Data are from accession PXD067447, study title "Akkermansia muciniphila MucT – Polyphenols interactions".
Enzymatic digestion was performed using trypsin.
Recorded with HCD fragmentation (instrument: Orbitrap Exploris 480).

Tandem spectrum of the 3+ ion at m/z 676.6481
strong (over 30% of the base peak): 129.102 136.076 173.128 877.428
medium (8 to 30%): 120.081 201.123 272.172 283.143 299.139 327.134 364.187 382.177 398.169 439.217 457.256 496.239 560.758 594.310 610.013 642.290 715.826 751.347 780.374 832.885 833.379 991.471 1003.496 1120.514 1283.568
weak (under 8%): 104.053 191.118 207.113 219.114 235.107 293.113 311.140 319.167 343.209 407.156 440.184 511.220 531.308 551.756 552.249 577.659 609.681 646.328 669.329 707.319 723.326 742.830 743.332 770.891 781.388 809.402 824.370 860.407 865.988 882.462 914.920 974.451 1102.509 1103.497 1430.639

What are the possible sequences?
{"SLYYAFYENPGEHNAPR": "confident"}

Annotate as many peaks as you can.
272.172 y2 +PR | 343.209 y3 +A | 457.256 y4 +N | 594.310 y5 +H | 780.374 y7 +GE | 877.428 y8 +P | 439.217 y8++ | 991.471 y9 +N | 496.239 y9++ | 1120.514 y10 +E | 560.758 y10++ | 1283.568 y11 +Y | 642.290 y11++ | 1430.639 y12 +F | 715.826 y12++ | 751.347 y13++ +A | 201.123 b2 +SL | 364.187 b3 +Y | 382.177 y7-NH3++ | 860.407 y8-NH3 | 974.451 y9-NH3 | 1102.509 y10-H2O | 551.756 y10-H2O++ | 552.249 y10-NH3++ | 707.319 y12-NH3++ | 742.830 y13-NH3++ | 824.370 y14-NH3++ | 173.128 a2 | 191.118 AF-CO internal | 207.113 YA-CO internal | 219.114 AF internal | 235.107 YA internal | 283.143 FY-CO internal | 293.113 YE internal | 299.139 YY-CO internal | 311.140 FY internal | 327.134 YY internal | 398.169 YYA internal | 407.156 YEN internal | 440.184 FYE internal | 511.220 AFYE internal | 120.081 Imm-F | 136.076 Imm-Y | 743.332 y13-NH3++ isotope

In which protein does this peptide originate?
Sulfatase (Amuc_1033, B2UQX4), residues 480 to 496.

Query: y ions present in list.
y2, y3, y4, y5, y7, y8, y9, y10, y11, y12 and y13.